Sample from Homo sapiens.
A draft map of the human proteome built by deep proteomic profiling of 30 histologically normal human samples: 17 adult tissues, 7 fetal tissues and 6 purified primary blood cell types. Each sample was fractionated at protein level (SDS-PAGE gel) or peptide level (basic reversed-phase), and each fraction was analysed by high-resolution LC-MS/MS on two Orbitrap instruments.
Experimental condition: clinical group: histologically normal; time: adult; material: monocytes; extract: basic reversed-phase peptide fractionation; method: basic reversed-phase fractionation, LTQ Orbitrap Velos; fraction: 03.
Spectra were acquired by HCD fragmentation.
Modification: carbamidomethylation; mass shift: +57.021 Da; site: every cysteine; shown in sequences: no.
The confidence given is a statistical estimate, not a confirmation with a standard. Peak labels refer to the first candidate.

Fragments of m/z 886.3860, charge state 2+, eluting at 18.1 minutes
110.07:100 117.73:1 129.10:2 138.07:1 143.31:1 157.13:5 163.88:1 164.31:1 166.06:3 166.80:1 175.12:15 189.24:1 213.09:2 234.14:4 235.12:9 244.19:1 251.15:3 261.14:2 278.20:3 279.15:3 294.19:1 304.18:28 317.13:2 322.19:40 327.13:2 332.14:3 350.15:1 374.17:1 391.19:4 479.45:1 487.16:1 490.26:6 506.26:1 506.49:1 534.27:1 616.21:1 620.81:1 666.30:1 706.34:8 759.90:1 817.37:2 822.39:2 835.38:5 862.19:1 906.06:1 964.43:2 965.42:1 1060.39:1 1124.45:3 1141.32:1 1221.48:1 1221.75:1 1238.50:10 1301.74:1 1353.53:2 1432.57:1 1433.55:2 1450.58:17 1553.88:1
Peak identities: 110.07 [H immonium], 322.19 [b3+], 304.18 [b3-H2O+], 1450.58 [y12+], 175.12 [y1+], 1238.50 [y10+], 235.12 [HP internal], 706.34 [y6+], 490.26 [y4+], 835.38 [y7+], 157.13 [a2+], 391.19 [y3+], 1124.45 [y9+], 251.15 [IH internal], 964.43 [y8+], 327.13 [PDN internal], 1353.53 [y11+], 1433.55 [y12-NH3+], 817.37 [y7-H2O+], 213.09 [PD internal], 294.19 [a3+], 1432.57 [y12-H2O+], 374.17 [y3-NH3+], 487.16 [PDNC internal], 534.27 [b5+], 616.21 [PDNCE internal], 350.15 [HPD internal]
Best match: AIHPDNCEESEVSER
Conf.: 99%
Calculated monoisotopic mass: 1770.7479 Da | Precursor mass error: +5.4 ppm | Bond coverage: 10 of 14 | Protein: Protein Niban 1 (NIBAN1, Q9BZQ8) | Position in protein: 757-771 | Species: Homo sapiens | Order not fixed by the main ion series: A1-H3, S10-E11, S13-E14